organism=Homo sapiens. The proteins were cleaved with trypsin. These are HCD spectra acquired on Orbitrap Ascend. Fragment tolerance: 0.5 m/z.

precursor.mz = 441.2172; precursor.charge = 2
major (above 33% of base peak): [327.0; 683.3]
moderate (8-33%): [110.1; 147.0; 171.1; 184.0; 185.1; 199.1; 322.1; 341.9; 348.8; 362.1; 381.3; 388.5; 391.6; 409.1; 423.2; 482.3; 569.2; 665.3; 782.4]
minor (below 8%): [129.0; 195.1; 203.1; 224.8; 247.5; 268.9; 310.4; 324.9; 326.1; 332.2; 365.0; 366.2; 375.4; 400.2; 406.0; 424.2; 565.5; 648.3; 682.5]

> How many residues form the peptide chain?
7 residues long.

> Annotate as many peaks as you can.
y_1 at 185.1 | y_2 at 322.1 | y_3 at 482.3 | y_4 at 569.2 | y_5 at 683.3 | y_6 at 782.4 | y_6++ at 391.6 | b_2 at 199.1 | b_4 at 400.2 | y_5-H2O at 665.3 | a_2 at 171.1 | H immonium at 110.1

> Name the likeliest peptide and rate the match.
VVNSC(cam)HR(+10)
Assignment confidence: very strong
Other candidates: n/a

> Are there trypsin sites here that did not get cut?
No site was missed.